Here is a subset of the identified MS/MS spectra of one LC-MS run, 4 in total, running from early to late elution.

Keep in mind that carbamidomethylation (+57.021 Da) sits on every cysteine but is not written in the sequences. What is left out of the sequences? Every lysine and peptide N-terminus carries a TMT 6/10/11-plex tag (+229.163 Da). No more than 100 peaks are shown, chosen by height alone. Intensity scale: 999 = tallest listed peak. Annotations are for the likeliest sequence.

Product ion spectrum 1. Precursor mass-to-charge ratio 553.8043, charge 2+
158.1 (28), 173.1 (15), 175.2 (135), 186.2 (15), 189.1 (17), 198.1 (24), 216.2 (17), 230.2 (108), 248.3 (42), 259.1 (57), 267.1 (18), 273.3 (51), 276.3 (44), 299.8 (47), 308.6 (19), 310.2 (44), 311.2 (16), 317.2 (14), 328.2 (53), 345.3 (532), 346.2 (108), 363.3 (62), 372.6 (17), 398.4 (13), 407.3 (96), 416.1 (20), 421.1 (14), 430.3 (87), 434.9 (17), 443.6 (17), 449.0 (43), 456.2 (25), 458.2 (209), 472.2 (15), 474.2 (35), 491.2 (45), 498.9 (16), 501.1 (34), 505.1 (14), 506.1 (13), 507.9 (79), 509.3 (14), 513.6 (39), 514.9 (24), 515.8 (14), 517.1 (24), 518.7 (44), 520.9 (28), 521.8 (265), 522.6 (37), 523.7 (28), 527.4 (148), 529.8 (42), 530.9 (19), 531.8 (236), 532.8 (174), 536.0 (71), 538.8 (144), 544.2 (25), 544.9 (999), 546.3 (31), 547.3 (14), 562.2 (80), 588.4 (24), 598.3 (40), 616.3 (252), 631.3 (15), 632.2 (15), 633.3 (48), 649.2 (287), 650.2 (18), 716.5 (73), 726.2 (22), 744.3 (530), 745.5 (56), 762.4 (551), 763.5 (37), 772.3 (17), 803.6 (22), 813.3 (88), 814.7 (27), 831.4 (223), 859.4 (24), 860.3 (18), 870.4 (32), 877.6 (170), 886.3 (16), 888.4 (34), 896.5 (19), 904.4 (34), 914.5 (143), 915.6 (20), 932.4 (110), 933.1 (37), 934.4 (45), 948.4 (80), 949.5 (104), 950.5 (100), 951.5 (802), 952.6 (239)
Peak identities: 175.2: y1 +R, 363.3: y3 +ST, 491.2: y4 +Q, 562.2: y5 +A, 649.2: y6 +S, 762.4: y7 +I, 345.3: b1 +D, 458.2: b2 +I, 616.3: b4 +SA, 744.3: b5 +Q, 831.4: b6 +S, 932.4: b7 +T, 158.1: y1-NH3, 259.1: y2-NH3, 474.2: y4-NH3, 544.2: y5-H2O, 527.4: b3-H2O, 598.3: b4-H2O, 726.2: b5-H2O, 813.3: b6-H2O, 914.5: b7-H2O, 430.3: a2, 904.4: a7, 544.9: parent-H2O++, 650.2: y6 isotope, 745.5: b5 isotope, 763.5: y7 isotope, 915.6: b7-H2O isotope
Rank 1: DISAQSTR
How sure: 99%
Share of listed intensity explained: 53%
Bond coverage: 7 of 7
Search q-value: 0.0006
Organism: Paratrimastix pyriformis
Measured neutral mass: 1105.594 Da

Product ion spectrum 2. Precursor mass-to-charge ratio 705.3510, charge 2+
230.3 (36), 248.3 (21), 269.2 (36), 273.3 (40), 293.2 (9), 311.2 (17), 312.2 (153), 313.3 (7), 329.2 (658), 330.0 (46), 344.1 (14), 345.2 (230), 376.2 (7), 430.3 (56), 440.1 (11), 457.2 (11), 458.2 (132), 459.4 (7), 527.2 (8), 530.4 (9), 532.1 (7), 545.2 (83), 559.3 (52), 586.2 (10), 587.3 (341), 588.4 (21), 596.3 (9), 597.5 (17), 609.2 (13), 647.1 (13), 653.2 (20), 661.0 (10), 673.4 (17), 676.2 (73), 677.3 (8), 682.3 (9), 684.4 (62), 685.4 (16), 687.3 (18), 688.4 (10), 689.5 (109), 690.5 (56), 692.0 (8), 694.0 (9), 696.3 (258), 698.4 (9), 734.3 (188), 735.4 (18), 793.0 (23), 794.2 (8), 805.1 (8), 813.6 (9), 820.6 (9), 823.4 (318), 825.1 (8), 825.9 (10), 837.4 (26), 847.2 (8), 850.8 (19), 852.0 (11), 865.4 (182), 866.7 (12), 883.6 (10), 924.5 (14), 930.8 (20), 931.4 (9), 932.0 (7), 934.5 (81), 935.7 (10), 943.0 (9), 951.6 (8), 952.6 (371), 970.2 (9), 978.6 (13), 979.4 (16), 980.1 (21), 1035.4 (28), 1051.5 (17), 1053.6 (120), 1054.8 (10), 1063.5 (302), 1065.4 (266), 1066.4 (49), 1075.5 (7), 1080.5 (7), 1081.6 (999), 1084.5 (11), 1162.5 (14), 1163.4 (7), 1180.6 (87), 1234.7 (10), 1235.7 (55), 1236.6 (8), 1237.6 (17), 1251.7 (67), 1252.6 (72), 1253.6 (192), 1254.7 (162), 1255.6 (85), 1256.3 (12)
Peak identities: 329.2: y3 +PGR, 545.2: y5 +SE, 273.3: y5++, 676.2: y6 +M, 823.4: y7 +F, 1065.4: y9 +IE, 345.2: b1 +D, 587.3: b3 +IE, 734.3: b4 +F, 865.4: b5 +M, 1081.6: b7 +SE, 1235.7: b9 +PG, 312.2: y3-NH3, 934.5: b6-H2O, 1063.5: b7-H2O, 430.3: a2, 559.3: a3, 837.4: a5, 458.2: y4 or b2, 952.6: y8 or b6, 696.3: parent-H2O++, 588.4: b3 isotope, 677.3: y6 isotope, 735.4: b4 isotope, 1066.4: y9 isotope, 1236.6: b9 isotope
Rank 1: DIEFMSEPGR
How sure: 99%
Share of listed intensity explained: 73%
Bond coverage: 6 of 9
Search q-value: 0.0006
Organism: Paratrimastix pyriformis
Measured neutral mass: 1408.687 Da

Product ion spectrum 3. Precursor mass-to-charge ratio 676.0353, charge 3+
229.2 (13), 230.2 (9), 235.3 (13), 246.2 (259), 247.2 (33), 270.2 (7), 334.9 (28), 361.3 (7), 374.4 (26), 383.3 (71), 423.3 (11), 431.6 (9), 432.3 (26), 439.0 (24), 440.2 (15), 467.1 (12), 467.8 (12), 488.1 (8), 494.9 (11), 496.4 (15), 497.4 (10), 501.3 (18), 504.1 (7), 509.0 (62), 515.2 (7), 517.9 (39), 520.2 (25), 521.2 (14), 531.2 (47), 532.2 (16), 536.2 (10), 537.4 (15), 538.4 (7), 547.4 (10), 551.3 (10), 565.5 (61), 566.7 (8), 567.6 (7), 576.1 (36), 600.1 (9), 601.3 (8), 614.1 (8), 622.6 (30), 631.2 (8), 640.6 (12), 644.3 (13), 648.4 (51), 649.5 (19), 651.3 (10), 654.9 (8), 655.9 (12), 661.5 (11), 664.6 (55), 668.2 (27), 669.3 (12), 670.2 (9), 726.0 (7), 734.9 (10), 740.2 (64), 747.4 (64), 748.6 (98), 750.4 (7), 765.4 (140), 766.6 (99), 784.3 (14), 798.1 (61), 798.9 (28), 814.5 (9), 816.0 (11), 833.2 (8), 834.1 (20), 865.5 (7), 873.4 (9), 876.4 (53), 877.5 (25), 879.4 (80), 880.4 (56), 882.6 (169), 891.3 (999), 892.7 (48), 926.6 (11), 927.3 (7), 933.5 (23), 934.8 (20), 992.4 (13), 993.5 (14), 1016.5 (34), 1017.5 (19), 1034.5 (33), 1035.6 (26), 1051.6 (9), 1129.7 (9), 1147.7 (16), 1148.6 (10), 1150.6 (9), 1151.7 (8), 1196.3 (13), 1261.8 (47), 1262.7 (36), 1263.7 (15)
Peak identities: 246.2: y2 +AR, 432.3: y4 +AD, 531.2: y5 +V, 765.4: y7 +PH, 383.3: y7++, 879.4: y8 +N, 648.4: b4, 876.4: b6 +VE, 933.5: b7 +G, 1034.5: b8 +T, 517.9: b8++, 1261.8: b10 +LN, 748.6: b12++ +PH, 798.1: b13++ +V, 891.3: b15++ +AD, 1016.5: b8-H2O, 532.2: y5 isotope, 649.5: b4 isotope, 877.5: b6 isotope, 880.4: y8 isotope, 1017.5: b8-H2O isotope, 1035.6: b8 isotope, 1262.7: b10 isotope
Rank 1: TGLFVEGTLNPHVADAR
How sure: 99%
Share of listed intensity explained: 60%
Bond coverage: 9 of 16
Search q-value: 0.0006
Organism: Paratrimastix pyriformis
Measured neutral mass: 2025.084 Da

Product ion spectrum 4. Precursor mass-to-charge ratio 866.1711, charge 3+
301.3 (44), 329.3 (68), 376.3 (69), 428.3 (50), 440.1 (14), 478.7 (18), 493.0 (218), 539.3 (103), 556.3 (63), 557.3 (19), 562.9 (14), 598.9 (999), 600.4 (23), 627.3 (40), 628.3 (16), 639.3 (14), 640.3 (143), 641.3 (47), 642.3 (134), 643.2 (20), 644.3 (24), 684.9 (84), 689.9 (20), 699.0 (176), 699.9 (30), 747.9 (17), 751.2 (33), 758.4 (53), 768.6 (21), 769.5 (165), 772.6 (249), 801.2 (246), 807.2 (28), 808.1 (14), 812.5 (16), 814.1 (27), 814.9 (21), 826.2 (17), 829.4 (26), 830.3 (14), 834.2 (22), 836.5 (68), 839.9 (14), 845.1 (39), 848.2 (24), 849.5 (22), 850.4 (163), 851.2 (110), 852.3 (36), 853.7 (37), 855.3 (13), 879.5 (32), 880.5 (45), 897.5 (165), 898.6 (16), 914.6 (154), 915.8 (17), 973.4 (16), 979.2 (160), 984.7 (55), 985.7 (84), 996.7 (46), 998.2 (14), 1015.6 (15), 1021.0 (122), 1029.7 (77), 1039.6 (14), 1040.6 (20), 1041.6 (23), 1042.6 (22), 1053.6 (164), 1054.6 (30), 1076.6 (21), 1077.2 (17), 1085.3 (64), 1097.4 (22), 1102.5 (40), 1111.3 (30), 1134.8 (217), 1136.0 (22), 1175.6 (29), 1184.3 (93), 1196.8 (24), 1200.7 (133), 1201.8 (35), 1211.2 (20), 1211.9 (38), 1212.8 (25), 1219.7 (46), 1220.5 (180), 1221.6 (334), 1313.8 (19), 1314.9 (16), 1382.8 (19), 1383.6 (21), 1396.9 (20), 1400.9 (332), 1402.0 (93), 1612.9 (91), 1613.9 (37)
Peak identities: 376.3: y1 +K, 539.3: y2 +Y, 640.3: y3 +T, 769.5: y4 +E, 897.5: y5 +Q, 996.7: y6 +V, 1053.6: y7 +G, 1200.7: y8 +F, 1313.8: y9 +I, 1400.9: y10 +S, 758.4: y11++ +D, 1612.9: y12 +P, 985.7: y13++ +K, 1085.3: y15++ +QA, 1134.8: y16++ +V, 329.3: b1 +V, 428.3: b2 +V, 556.3: b3 +Q, 627.3: b4 +A, 984.7: b5 +K, 493.0: b5++, 1196.8: b7 +PD, 598.9: b7++, 642.3: b8++ +S, 1396.9: b9 +I, 699.0: b9++, 772.6: b10++ +F, 801.2: b11++ +G, 850.4: b12++ +V, 914.6: b13++ +Q, 979.2: b14++ +E, 1029.7: b15++ +T, 1111.3: b16++ +Y, 879.5: y5-H2O, 880.5: y5-NH3, 301.3: a1, 557.3: b3 isotope, 628.3: b4 isotope, 641.3: y3 isotope, 898.6: y5 isotope, 1054.6: y7 isotope, 1201.8: y8 isotope, 1314.9: y9 isotope, 1402.0: y10 isotope, 1613.9: y12 isotope
Rank 1: VVQAKPDSIFGVQETYK
How sure: 99%
Share of listed intensity explained: 72%
Bond coverage: 16 of 16
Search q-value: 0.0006
Organism: Paratrimastix pyriformis
Measured neutral mass: 2595.491 Da

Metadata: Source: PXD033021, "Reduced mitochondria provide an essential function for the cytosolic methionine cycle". The sample analysed here came from Paratrimastix pyriformis. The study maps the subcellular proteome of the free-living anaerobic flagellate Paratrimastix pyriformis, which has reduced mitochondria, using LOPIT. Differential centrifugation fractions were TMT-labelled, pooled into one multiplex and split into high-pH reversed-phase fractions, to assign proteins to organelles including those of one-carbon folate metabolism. Sample details: material: cells; tmt channels: differential centrifugation subcellular fractions (LOPIT). Protein cleavage by trypsin. The instrument in this experiment was Orbitrap Fusion; ions were fragmented by CID. MS2 resolution: low (0.5 m/z tolerance).